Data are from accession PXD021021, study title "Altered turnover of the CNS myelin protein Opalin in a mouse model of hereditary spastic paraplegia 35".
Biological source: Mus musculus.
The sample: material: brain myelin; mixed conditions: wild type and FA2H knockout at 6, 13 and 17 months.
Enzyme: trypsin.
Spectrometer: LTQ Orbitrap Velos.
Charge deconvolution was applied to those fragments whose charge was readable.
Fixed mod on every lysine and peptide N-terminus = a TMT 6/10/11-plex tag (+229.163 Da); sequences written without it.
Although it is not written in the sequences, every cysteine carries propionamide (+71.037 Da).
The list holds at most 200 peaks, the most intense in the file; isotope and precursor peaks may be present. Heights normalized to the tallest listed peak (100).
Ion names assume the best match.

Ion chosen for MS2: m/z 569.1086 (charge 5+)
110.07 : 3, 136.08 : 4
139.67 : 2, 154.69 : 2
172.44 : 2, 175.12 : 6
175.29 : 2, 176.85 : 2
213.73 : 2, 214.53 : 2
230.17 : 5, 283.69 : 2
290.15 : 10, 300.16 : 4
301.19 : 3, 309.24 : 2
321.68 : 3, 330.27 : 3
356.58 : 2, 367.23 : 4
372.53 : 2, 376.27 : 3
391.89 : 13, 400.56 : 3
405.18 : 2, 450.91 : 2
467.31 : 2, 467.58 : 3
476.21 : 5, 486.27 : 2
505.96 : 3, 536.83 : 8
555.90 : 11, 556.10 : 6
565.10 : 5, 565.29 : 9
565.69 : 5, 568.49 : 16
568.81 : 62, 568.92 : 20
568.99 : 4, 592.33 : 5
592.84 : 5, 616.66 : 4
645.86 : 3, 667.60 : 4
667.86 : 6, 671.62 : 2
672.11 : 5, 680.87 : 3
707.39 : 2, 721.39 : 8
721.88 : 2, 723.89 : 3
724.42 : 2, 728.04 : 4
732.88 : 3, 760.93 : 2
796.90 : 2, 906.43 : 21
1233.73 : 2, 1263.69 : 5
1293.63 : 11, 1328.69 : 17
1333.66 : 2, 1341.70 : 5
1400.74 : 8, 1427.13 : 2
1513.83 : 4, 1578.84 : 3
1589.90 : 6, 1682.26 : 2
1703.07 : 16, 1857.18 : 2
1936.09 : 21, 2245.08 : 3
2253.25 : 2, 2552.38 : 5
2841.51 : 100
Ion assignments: 2841.51 [precursor], 1936.09 [b(10)], 906.43 [y(8)], 1328.69 [b(7)], 290.15 [y(2)], 565.29 [b(3)], 1400.74 [y(10)], 721.39 [b(8)²⁺], 175.12 [y(1)], 1263.69 [y(9)], 476.21 [y(4)], 230.17 [tag ion], 2552.38 [b(16)], 1513.83 [y(11)], 136.08 [immonium Y], 300.16 [int LAN(deam)], 1578.84 [b(9)], 467.58 [y(10)³⁺], 110.07 [immonium H], 2253.25 [b(13)], 405.18 [y(3)]
Peptide call: YGDYNKEIHKPGYLAN(deam)DR
Probability correct: 0.98
PTMs: deamidation on N16
Formula: C120[13C]12H200N29[15N]3O37
Calculated mass: 2840.5066 Da
Precursor mass error: +0.0 ppm
Source protein: Radixin (Rdx, P26043)
Position in protein: 134-151
Organism: Mus musculus
Order not shown by the fragments: Y1-D3, Y4-E7, P11-Y13